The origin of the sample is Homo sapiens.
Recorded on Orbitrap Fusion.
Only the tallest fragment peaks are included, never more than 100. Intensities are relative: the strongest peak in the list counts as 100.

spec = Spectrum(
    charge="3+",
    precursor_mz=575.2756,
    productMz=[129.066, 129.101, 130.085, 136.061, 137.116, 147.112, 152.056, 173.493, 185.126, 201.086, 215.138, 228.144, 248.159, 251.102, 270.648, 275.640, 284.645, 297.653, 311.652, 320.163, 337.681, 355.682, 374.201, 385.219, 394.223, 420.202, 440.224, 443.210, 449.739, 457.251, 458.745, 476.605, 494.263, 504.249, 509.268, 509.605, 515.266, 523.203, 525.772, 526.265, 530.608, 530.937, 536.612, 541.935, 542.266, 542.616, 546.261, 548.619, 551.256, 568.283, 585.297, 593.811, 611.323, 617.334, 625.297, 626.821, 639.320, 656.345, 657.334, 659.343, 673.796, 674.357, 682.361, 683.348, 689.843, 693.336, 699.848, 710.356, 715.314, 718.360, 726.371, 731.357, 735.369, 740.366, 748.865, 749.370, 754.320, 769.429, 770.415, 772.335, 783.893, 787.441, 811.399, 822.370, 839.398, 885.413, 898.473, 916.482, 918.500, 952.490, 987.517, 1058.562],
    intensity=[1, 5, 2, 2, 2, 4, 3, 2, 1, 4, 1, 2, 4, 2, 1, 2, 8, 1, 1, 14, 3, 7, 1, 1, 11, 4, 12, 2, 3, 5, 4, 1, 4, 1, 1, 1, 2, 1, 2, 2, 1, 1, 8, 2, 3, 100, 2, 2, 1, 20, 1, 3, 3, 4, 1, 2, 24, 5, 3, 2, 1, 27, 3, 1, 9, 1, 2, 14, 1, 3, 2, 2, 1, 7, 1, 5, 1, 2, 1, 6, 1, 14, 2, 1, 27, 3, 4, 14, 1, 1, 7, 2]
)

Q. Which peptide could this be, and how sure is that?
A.
- RAPDQAAEIGSRGS[+79.9663]TK (90%)
- RAPDQAAEIGS[+79.9663]RGSTK (10%)

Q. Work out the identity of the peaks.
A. 129.10 (y1-H2O), 130.09 (y1-NH3), 147.11 (y1), 201.09 (internal-AE), 228.14 (b2), 248.16 (y2), 275.64 (b5-H2O^2), 284.65 (b5^2), 311.65 (b6-NH3^2), 320.16 (b6^2), 337.68 (y7-H3PO4^2), 355.68 (b7^2), 374.20 (y4-H3PO4), 394.22 (y8-H3PO4^2), 420.20 (b8^2), 440.22 (b4), 443.21 (y8^2), 458.75 (y9-H3PO4^2), 494.26 (y10-H3PO4^2), 542.62 (prec-H3PO4^3), 551.26 (b5-NH3), 568.28 (b5), 593.81 (y12-H3PO4^2), 611.32 (a6), 617.33 (y6-H3PO4), 626.82 (b12^2), 639.32 (b6), 674.36 (y7-H3PO4), 682.36 (a7), 689.84 (b14-H3PO4^2), 693.34 (b7-NH3), 699.85 (y14-H3PO4^2), 710.36 (b7), 715.31 (y6), 735.37 (y15-H3PO4^2), 740.37 (b15-H3PO4^2), 754.32 (y7-H2O), 772.34 (y7), 787.44 (y8-H3PO4), 811.40 (a8), 822.37 (b8-NH3), 839.40 (b8), 885.41 (y8), 916.48 (y9-H3PO4), 952.49 (b9), 987.52 (y10-H3PO4), 1058.56 (y11-H3PO4)

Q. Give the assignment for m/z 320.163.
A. The ion b6^2 gives the peak at m/z 320.163; it corresponds to the first 6 residues (RAPDQA), charge 2+.